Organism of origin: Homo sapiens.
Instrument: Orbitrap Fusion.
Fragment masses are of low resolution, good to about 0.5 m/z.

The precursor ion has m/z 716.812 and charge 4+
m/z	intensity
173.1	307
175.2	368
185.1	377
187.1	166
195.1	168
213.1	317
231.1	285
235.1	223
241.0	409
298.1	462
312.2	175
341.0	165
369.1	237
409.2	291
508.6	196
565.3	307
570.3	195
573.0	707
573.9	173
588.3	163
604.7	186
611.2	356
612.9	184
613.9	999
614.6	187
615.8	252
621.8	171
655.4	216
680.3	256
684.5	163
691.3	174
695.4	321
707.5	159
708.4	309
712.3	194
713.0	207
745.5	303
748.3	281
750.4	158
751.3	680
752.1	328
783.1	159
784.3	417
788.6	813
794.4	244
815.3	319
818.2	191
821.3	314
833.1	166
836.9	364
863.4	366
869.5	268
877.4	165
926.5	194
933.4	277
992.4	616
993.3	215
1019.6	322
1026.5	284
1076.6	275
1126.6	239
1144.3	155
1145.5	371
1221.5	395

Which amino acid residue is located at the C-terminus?
Arginine, R.

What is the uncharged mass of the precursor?
2863.219 Da, from (m/z − 1.00728) × 4.

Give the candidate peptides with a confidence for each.
EEGAQTLEEDRAQT(ph)PHEDGGPQPHR
Conf.: secure
Competing matches: none found

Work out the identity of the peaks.
| m/z | ion |
|---|---|
| 175.2 | y(1) |
| 231.1 | a(2) |
| 241.0 | b(2)-H2O |
| 298.1 | b(3)-H2O |
| 312.2 | y(2) |
| 369.1 | b(4)-H2O |
| 409.2 | y(3) |
| 565.3 | y(10)^2+ |
| 588.3 | a(6) or y(15)^3+ |
| 613.9 | y(11)^2+ |
| 655.4 | y(12)-H3PO4^2+ |
| 691.3 | y(6) |
| 748.3 | y(7) |
| 750.4 | y(19)^3+ |
| 784.3 | y(20)^3+ |
| 833.1 | y(15)-H3PO4^2+ |
| 863.4 | y(8) |
| 869.5 | y(23)^3+ |
| 992.4 | y(9) |
| 993.3 | y(9) iso1 |
| 1019.6 | y(18)-H3PO4^2+ |
| 1126.6 | y(20)-H3PO4^2+ |

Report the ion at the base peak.
The ion y(11)^2+ accounts for m/z 613.9: the last 11 residues (PHEDGGPQPHR), charge 2+.

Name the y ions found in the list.
y1, y2, y3, y6, y7, y8, y9, y10, y11, y19, y20 and y23.